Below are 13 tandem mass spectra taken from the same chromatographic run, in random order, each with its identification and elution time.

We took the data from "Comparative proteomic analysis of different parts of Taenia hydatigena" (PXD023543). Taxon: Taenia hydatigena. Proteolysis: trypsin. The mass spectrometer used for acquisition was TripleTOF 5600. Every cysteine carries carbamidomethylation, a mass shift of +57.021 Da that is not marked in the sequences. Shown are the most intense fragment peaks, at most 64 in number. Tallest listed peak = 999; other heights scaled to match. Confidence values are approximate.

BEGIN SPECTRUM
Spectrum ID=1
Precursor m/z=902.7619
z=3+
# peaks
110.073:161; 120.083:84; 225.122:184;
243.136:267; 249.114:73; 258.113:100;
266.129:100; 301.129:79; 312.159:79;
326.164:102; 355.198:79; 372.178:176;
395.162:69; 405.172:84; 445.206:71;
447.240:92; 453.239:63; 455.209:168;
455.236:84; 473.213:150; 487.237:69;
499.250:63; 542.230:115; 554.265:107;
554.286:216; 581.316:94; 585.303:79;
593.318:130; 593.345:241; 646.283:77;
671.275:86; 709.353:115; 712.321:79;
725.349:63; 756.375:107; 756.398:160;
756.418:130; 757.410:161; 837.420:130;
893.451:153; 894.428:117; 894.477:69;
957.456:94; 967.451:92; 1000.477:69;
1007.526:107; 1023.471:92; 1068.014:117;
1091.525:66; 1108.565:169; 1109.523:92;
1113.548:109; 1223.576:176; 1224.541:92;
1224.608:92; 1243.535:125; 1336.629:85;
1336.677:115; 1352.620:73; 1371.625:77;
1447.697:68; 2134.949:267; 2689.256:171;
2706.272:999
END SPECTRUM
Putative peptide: (+42.01)-SLETVHQEFEQIDTNHYGFITR
Conf.: 0.99
Also possible: none found
What each peak is: y5 = 593.345 | y6 = 756.398 | y7 = 893.451 | y7++ = 447.240 | y8 = 1007.526 | y9 = 1108.565 | y10 = 1223.576 | y11 = 1336.677 | y17++ = 1068.014 | b2 = 243.136 | b3 = 372.178 | b6 = 709.353 | b7 = 837.420 | b9 = 1113.548 | y9-NH3 = 1091.525 | y12-NH3 = 1447.697 | b2-H2O = 225.122 | b4-H2O = 455.209 | b5-H2O = 554.286 | b10-H2O = 1224.541 | b11-H2O = 1352.620 | b16-NH3++ = 967.451 | imm(H) = 110.073 | imm(F) = 120.083
Recorded at 36.7 min

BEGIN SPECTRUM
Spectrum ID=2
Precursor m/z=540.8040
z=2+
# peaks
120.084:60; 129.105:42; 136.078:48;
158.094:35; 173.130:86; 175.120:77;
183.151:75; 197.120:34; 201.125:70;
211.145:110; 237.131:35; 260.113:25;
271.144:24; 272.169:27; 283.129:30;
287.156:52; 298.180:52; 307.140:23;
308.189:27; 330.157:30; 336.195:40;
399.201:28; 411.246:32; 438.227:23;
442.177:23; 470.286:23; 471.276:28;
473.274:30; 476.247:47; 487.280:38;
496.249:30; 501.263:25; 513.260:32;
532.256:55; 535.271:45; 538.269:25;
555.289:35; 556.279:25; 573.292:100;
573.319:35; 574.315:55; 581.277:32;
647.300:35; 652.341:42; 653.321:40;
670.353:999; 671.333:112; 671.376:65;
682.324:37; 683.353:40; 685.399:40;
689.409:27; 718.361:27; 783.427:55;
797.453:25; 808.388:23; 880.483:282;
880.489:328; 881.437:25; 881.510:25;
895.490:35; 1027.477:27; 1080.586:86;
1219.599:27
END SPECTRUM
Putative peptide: SIPLPPSVDR
Conf.: 0.99
Also possible: none found
What each peak is: y1 = 175.120 | y4 = 476.247 | y5 = 573.292 | y5++ = 287.156 | y6 = 670.353 | y7 = 783.427 | y8 = 880.489 | b2 = 201.125 | b3 = 298.180 | y1-NH3 = 158.094 | y5-H2O = 555.289 | y5-NH3 = 556.279 | y6-H2O = 652.341 | y6-NH3 = 653.321 | a2 = 173.130 | IP-CO internal = 183.151 | IP internal = 211.145
Recorded at 19.3 min

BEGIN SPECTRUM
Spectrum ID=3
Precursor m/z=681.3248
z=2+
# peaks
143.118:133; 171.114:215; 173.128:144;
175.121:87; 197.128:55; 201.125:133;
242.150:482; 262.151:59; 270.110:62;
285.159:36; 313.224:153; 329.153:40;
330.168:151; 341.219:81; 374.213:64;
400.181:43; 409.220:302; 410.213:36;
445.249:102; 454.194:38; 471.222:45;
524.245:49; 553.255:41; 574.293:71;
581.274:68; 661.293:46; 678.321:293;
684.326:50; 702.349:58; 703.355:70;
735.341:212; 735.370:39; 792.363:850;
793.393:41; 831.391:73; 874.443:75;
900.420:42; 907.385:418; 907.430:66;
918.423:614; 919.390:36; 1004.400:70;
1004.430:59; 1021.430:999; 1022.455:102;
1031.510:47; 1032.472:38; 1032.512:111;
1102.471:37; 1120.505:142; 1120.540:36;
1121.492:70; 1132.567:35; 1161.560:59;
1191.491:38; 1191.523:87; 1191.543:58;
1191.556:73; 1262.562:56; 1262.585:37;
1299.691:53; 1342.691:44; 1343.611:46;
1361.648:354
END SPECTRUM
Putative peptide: VAAVNDGGPGDFSR
Conf.: 0.99
Also possible: none found
What each peak is: y1 = 175.121 | y2 = 262.151 | y3 = 409.220 | y4 = 524.245 | y5 = 581.274 | y6 = 678.321 | y7 = 735.341 | y8 = 792.363 | y9 = 907.385 | y9++ = 454.194 | y10 = 1021.430 | y11 = 1120.505 | y12 = 1191.543 | y13 = 1262.585 | b2 = 171.114 | b3 = 242.150 | b4 = 341.219 | b8 = 684.326 | y6-NH3 = 661.293 | y10-NH3 = 1004.400 | b6-NH3 = 553.255 | a2 = 143.118 | a4 = 313.224 | precursor = 1361.648 | PGD internal = 270.110 | AVND internal = 400.181
Further peaks fit a co-eluting peptide: SLEISEQEAAQR/2 at m/z 680.84, with b2 = 201.125 | b3 = 330.168 | y3 = 374.213 | y4 = 445.249 | y5 = 574.293 | y6 = 702.349 | y7 = 831.391 | y8 = 918.423 | y9 = 1031.510
Recorded at 11.2 min

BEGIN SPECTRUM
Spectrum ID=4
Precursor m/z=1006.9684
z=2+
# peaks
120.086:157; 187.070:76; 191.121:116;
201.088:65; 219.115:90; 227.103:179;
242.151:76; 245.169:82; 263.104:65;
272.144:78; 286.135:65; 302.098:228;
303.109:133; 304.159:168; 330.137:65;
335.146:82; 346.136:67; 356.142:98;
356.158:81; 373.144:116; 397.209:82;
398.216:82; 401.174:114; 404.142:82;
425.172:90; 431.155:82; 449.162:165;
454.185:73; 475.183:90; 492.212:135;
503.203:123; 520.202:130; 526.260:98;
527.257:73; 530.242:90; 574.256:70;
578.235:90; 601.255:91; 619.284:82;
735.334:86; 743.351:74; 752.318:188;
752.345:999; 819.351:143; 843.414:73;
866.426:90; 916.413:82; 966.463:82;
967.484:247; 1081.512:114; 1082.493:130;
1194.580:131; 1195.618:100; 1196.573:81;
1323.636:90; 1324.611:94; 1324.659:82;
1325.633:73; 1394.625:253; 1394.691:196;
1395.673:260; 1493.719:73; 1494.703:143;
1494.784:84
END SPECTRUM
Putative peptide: AFDDAVAELDTLPEESYK
Conf.: 0.99
Also possible: none found
What each peak is: y3 = 397.209 | y4 = 526.260 | y6 = 752.345 | y8 = 966.463 | y9 = 1081.512 | y10 = 1194.580 | y11 = 1323.636 | y12 = 1394.691 | y13 = 1493.719 | b2 = 219.115 | b4 = 449.162 | b5 = 520.202 | b6 = 619.284 | b8 = 819.351 | b4-H2O = 431.155 | b6-H2O = 601.255 | a2 = 191.121 | a5 = 492.212 | AVA internal = 242.151 | DDA internal = 302.098 | PEE internal = 356.142
Recorded at 33.0 min

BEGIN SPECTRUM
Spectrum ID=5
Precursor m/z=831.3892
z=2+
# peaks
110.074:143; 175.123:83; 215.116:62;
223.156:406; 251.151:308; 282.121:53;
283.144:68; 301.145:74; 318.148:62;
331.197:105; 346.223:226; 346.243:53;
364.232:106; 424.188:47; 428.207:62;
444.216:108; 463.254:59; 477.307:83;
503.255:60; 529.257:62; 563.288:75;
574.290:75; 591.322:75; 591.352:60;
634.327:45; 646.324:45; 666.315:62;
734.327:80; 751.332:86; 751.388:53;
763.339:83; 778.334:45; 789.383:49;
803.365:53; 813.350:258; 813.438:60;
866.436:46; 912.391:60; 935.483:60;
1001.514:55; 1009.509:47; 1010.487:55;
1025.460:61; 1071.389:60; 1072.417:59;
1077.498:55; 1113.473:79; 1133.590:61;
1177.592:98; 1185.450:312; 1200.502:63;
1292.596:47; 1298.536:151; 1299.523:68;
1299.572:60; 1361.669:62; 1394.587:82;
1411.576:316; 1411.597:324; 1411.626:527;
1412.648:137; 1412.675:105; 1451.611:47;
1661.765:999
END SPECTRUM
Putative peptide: HILINCCCPGYVR
Conf.: 0.99
Also possible: none found
What each peak is: y5 = 591.322 | y9 = 1185.450 | y10 = 1298.536 | y11 = 1411.626 | b2 = 251.151 | b3 = 364.232 | b5 = 591.352 | b6 = 751.388 | y5-NH3 = 574.290 | y6-NH3 = 734.327 | y11-NH3 = 1394.587 | b3-H2O = 346.223 | a2 = 223.156 | precursor = 1661.765
Recorded at 14.3 min

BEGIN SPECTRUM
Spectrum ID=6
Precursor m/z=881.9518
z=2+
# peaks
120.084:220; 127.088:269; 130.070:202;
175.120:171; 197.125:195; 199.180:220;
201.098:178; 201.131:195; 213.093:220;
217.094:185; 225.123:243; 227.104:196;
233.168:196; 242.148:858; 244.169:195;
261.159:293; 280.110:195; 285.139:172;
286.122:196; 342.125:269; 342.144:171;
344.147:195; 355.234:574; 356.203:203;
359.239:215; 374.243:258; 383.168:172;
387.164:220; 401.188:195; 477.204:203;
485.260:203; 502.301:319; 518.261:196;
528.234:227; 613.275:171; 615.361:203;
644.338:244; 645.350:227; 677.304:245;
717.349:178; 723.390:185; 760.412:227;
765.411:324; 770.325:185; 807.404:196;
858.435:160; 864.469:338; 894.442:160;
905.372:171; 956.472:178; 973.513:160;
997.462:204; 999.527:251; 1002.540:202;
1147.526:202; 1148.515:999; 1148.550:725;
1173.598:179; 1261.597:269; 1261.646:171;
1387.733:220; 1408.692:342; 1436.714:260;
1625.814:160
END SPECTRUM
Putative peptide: LQLFLPEDYPMTAPK
Conf.: 0.99
Also possible: none found
What each peak is: y2 = 244.169 | y6 = 644.338 | y7 = 807.404 | y10 = 1148.515 | y11 = 1261.597 | y12 = 1408.692 | b2 = 242.148 | b3 = 355.234 | b4 = 502.301 | b2-NH3 = 225.123 | LFL internal = 374.243
Recorded at 36.0 min

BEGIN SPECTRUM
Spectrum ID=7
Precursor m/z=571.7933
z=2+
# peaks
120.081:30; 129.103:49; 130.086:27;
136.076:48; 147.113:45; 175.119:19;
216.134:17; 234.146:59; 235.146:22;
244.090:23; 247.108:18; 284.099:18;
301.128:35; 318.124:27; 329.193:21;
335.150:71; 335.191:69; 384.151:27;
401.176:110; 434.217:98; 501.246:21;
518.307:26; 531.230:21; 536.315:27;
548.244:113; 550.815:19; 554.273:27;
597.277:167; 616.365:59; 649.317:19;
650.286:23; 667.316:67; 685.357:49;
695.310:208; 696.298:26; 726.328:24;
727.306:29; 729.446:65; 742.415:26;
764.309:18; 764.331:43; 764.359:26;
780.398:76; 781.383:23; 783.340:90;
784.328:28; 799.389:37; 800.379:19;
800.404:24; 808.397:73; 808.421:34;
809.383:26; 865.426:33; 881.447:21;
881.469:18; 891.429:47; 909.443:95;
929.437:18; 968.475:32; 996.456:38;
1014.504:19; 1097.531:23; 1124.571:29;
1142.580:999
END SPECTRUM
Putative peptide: REDFFITSK
Conf.: 0.99
Also possible: none found
What each peak is: y1 = 147.113 | y2 = 234.146 | y3 = 335.191 | y6 = 742.415 | b3 = 401.176 | b4 = 548.244 | b5 = 695.310 | b6 = 808.397 | b7 = 909.443 | y1-H2O = 129.103 | y1-NH3 = 130.086 | y2-H2O = 216.134 | y8-H2O = 968.475 | b3-NH3 = 384.151 | b7-H2O = 891.429 | a5 = 667.316 | a6 = 780.398 | a7 = 881.447 | precursor = 1142.580 | imm(F) = 120.081
Recorded at 16.4 min

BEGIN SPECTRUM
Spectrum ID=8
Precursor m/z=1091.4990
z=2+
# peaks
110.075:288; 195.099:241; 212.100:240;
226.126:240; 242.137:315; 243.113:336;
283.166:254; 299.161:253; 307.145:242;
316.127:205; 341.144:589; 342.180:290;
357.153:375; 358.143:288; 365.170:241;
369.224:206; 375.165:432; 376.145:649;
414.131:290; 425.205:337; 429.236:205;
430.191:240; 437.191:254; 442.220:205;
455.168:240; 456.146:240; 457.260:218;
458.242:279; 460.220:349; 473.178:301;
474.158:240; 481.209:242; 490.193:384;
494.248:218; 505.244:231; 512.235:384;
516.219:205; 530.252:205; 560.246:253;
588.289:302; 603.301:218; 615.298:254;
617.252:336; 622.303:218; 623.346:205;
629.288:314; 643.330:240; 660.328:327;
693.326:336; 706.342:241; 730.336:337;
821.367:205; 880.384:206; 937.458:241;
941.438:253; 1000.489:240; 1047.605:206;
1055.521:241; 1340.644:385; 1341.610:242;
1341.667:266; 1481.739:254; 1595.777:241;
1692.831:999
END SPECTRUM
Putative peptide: NPYDPPSAPQDFEIVSYDK
Conf.: 0.99
Also possible: none found
What each peak is: y3 = 425.205 | y4 = 512.235 | y8 = 1000.489 | y10++ = 622.303 | y11 = 1340.644 | y12++ = 706.342 | y14 = 1595.777 | y15 = 1692.831 | b2 = 212.100 | b3 = 375.165 | b4 = 490.193 | b3-H2O = 357.153 | b3-NH3 = 358.143 | PQD internal = 341.144 | EIVS internal = 429.236
Recorded at 27.7 min

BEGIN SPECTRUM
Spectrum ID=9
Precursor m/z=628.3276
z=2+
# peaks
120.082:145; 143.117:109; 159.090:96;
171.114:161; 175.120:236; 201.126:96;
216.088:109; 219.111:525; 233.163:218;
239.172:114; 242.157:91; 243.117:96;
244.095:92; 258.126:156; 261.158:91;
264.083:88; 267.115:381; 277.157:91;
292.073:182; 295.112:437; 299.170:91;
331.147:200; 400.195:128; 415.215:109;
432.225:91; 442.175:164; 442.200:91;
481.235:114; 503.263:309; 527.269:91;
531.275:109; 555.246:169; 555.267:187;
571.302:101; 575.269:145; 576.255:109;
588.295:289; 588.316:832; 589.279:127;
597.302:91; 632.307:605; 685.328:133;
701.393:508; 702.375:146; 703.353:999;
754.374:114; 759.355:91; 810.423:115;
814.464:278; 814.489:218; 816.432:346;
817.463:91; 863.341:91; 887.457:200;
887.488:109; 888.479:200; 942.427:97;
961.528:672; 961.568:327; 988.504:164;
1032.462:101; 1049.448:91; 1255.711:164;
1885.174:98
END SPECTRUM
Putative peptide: YMFLIGLQDR
Conf.: 0.99
Also possible: none found
What each peak is: y1 = 175.120 | y5 = 588.316 | y6 = 701.393 | y7 = 814.489 | y8 = 961.528 | b2 = 295.112 | b3 = 442.175 | b4 = 555.267 | y3-H2O = 400.195 | a2 = 267.115 | a4 = 527.269 | GLQ internal = 299.170 | imm(F) = 120.082
Recorded at 35.9 min

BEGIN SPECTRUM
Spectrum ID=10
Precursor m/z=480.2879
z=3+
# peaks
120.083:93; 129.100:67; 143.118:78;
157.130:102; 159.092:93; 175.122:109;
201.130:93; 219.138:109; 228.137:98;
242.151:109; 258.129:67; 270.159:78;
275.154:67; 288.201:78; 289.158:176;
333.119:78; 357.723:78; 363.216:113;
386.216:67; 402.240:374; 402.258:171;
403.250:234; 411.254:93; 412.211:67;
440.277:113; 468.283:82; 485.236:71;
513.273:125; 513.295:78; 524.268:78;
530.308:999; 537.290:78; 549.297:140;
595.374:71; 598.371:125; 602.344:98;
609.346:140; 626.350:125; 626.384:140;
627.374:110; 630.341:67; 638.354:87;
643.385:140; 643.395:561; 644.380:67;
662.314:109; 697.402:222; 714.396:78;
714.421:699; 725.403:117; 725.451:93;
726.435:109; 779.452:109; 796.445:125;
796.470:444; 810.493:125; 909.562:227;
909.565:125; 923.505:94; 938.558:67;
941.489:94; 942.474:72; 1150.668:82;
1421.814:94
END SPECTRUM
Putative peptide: WKPTLVALQINR
Conf.: 0.99
Also possible: none found
What each peak is: y1 = 175.122 | y2 = 289.158 | y3 = 402.240 | y4 = 530.308 | y5 = 643.385 | y6 = 714.421 | y6++ = 357.723 | b4 = 513.273 | b6++ = 363.216 | b7 = 796.470 | b8 = 909.562 | y5-NH3 = 626.350 | y6-NH3 = 697.402 | b5-NH3 = 609.346 | b7-NH3 = 779.452 | LQ internal = 242.151 | PTLVAL internal = 595.374 | imm(W) = 159.092
Recorded at 26.1 min

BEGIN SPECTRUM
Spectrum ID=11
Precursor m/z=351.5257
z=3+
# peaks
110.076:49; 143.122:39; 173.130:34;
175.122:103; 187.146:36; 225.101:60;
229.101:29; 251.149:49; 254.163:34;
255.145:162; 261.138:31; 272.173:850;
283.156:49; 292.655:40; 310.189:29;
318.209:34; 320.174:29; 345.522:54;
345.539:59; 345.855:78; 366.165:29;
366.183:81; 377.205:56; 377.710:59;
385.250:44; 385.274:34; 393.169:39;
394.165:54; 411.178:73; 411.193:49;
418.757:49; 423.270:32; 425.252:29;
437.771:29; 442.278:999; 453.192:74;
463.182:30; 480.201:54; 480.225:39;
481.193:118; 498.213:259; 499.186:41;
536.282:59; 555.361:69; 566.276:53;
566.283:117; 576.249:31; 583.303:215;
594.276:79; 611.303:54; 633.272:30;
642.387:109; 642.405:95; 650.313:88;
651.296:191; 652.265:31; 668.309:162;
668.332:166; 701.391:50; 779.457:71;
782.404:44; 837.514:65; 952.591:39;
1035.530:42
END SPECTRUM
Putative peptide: CLHSIGLPR
Conf.: 0.99
Also possible: none found
What each peak is: y1 = 175.122 | y2 = 272.173 | y3 = 385.250 | y4 = 442.278 | y5 = 555.361 | y6 = 642.387 | y7 = 779.457 | b3 = 411.178 | b4 = 498.213 | b5 = 611.303 | b6 = 668.309 | y2-H2O = 254.163 | y2-NH3 = 255.145 | y4-NH3 = 425.252 | y8-H2O++ = 437.771 | b3-H2O = 393.169 | b4-H2O = 480.201 | b6-H2O = 650.313 | a5 = 583.303 | precursor-H2O+++ = 345.522 | precursor-NH3+++ = 345.855 | LH internal = 251.149
Recorded at 15.3 min

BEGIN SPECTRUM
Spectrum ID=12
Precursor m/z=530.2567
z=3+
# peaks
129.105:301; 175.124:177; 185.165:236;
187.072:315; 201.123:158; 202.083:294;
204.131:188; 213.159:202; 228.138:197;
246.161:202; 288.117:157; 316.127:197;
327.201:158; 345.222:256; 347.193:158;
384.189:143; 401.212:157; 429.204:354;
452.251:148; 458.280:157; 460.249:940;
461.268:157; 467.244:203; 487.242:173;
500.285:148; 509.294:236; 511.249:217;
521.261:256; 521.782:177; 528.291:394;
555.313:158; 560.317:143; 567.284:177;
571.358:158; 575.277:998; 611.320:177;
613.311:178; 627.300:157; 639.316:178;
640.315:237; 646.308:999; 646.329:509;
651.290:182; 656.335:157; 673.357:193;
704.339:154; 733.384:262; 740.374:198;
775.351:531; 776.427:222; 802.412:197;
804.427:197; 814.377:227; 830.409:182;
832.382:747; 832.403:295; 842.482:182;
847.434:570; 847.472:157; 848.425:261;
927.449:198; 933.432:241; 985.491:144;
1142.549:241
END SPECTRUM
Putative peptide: SNNLVGATGEADDVAR
Conf.: 0.99
Also possible: none found
What each peak is: y3 = 345.222 | y4 = 460.249 | y5 = 575.277 | y6 = 646.308 | y7 = 775.351 | y8 = 832.382 | y9 = 933.432 | b2 = 202.083 | b3 = 316.127 | b4 = 429.204 | b7 = 656.335 | y8-H2O = 814.377 | y12-H2O = 1142.549 | b5-NH3 = 511.249 | b6-H2O = 567.284 | b7-NH3 = 639.316 | a4 = 401.212 | LV-CO internal = 185.165 | GE internal = 187.072 | LV internal = 213.159 | TGE internal = 288.117 | NLV internal = 327.201
Recorded at 12.8 min

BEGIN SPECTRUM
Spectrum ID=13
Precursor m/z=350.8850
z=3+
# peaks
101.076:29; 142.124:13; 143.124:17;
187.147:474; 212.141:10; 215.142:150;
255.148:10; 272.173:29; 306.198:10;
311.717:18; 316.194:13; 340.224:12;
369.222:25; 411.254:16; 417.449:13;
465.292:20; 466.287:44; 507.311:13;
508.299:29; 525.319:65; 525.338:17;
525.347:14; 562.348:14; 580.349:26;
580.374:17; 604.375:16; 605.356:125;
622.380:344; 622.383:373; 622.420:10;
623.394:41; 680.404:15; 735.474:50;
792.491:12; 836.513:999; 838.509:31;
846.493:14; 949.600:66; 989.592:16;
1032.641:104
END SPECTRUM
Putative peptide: TITIPPRPR
Conf.: 0.99
Also possible: none found
What each peak is: y2 = 272.173 | y5 = 622.380 | y6 = 735.474 | y7 = 836.513 | y8 = 949.600 | b2 = 215.142 | b3 = 316.194 | y2-NH3 = 255.148 | y3-NH3 = 411.254 | y4-NH3 = 508.299 | y5-NH3 = 605.356 | a2 = 187.147
Recorded at 9.9 min